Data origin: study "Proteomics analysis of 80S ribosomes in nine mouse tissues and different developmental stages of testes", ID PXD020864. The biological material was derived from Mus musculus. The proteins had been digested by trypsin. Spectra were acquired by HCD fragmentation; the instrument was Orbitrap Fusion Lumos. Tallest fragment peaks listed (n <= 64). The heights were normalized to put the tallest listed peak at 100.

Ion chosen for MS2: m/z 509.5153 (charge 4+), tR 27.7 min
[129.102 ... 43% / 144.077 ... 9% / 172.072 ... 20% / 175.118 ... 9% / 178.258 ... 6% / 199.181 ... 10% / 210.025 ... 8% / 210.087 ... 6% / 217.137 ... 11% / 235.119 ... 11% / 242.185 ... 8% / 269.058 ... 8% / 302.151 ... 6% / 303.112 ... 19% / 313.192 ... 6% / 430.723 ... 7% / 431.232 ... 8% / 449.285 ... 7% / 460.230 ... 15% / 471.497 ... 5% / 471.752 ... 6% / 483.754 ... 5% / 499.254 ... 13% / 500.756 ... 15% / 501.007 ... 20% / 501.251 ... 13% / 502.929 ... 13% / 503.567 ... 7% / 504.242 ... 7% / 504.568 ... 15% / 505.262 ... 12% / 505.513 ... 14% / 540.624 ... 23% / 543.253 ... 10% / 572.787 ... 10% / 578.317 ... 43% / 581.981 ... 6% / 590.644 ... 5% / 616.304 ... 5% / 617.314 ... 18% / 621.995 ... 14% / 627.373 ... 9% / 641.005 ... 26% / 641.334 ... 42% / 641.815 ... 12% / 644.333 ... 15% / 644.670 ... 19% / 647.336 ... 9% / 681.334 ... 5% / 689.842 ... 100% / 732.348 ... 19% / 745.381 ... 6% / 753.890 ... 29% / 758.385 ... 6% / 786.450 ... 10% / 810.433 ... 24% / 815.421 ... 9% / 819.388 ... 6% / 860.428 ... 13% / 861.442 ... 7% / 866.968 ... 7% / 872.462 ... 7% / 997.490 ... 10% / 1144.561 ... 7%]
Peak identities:
| m/z | ion |
|---|---|
| 144.077 | a2 |
| 172.072 | b2 |
| 175.118 | y1 |
| 235.119 | int. PH |
| 242.185 | int. LK |
| 302.151 | int. GMI |
| 303.112 | b3 |
| 430.723 | y6++ |
| 431.232 | y3 |
| 460.230 | y10+++ |
| 499.254 | y7++ |
| 502.929 | y11+++ |
| 505.262 | prec-NH3++++ |
| 505.513 | prec-NH3++++ M+1 |
| 540.624 | y12+++ |
| 572.787 | y8++ |
| 578.317 | y13+++ |
| 617.314 | y4 |
| 621.995 | y14+++ |
| 641.005 | y15+++ |
| 647.336 | int. PHFHK |
| 681.334 | y10-NH3++ |
| 689.842 | y10++ |
| 732.348 | y5 |
| 745.381 | y11-NH3++ |
| 753.890 | y11++ |
| 810.433 | y12++ |
| 866.968 | y13++ |
| 997.490 | y7 |
| 1144.561 | y8 |
Possible sequences: {"NGMILKPHFHKDWQQR": "99%"}
Theoretical neutral mass: 2034.0370 Da | Precursor mass error: -2.4 ppm | Matched intensity: 57% | Bonds covered: 13 of 15 | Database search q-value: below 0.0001 | Organism: Mus musculus | Order not shown by the fragments: P7-H8